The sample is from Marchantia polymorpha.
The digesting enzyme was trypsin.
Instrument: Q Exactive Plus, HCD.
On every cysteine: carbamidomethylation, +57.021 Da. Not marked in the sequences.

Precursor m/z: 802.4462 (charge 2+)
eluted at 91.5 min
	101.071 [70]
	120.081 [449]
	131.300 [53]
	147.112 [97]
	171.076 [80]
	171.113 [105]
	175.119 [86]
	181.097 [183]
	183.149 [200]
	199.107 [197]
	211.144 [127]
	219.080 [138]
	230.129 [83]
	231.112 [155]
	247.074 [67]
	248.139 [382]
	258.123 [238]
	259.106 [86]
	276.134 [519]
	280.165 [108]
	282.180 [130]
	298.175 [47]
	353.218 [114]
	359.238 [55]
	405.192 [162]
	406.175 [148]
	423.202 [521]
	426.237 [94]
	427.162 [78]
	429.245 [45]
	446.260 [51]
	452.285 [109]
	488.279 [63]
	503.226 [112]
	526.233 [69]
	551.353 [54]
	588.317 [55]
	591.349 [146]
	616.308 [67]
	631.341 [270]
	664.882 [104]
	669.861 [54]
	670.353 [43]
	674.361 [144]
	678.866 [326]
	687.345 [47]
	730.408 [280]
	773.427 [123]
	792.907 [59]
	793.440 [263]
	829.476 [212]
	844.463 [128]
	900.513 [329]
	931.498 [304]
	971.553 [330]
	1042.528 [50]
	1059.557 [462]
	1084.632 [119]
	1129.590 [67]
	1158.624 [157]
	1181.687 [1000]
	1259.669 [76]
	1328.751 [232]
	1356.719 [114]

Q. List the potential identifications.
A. QFFPLAAVVGQDAIK
Reliability: high

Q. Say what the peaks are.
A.
147.11: y1+
446.26: y4+
631.34: y6+
730.41: y7+
829.48: y8+
900.51: y9+
971.55: y10+
1084.63: y11+
1181.69: y12+
591.35: y12++
1328.75: y13+
664.88: y13++
276.13: b2+
423.20: b3+
1158.62: b11+
258.12: b2-H2O+
259.11: b2-NH3+
405.19: b3-H2O+
406.18: b3-NH3+
503.23: b4-NH3+
616.31: b5-NH3+
687.35: b6-NH3+
101.07: a1+
248.14: a2+
793.44: precursor-H2O++
171.11: AV internal
183.15: PL-CO internal
211.14: PL internal
282.18: PLA internal
353.22: PLAA internal
452.29: PLAAV internal
551.35: PLAAVV internal
120.08: immonium F
Likely co-fragmented peptide: DMPTVQSAVWEALR/2 at m/z 801.90, with y1+ 175.12, b2+ 247.07, y3+ 359.24, y4+ 488.28, y5+ 674.36, y6+ 773.43, y7+ 844.46, y8+ 931.50, y9+ 1059.56, y11+ 1259.67, y12+ 1356.72